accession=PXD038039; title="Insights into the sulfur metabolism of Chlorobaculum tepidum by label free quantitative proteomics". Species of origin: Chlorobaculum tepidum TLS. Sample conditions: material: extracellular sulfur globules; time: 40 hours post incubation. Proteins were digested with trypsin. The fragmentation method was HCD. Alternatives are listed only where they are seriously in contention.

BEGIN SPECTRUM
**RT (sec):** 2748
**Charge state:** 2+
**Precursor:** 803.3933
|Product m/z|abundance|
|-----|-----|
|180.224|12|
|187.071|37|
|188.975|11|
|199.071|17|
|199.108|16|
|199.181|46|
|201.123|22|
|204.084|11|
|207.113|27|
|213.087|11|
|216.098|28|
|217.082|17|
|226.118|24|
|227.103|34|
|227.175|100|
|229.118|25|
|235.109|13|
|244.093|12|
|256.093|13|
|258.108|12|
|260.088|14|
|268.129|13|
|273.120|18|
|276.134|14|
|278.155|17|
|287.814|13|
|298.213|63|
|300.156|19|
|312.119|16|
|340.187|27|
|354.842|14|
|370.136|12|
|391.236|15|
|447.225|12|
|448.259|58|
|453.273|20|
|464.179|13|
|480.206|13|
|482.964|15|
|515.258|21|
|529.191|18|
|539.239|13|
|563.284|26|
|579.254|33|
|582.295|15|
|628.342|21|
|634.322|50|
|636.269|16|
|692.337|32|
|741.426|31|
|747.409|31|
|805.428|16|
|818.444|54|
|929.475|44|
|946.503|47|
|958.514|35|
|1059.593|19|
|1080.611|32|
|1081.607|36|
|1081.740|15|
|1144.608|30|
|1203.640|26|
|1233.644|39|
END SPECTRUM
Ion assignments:
278.155,y2 +MK
391.236,y3 +L
448.259,y4 +G
563.284,y5 +D
634.322,y6 +A
747.409,y7 +L
818.444,y8 +A
946.503,y9 +Q
1059.593,y10 +I
1203.640,y12 +GS
187.071,b2 +AD
929.475,y9-NH3
529.191,b6-H2O
244.093,int. ADG
260.088,int. DGS
300.156,int. LAD
Assignment: ADTDGSIQALADGLMK (0.99)
PTMs: none | Formula: C66H112N18O26S | Calculated monoisotopic mass: 1604.7716 Da | Intensity explained: 31% | Protein's organism: Chlorobaculum tepidum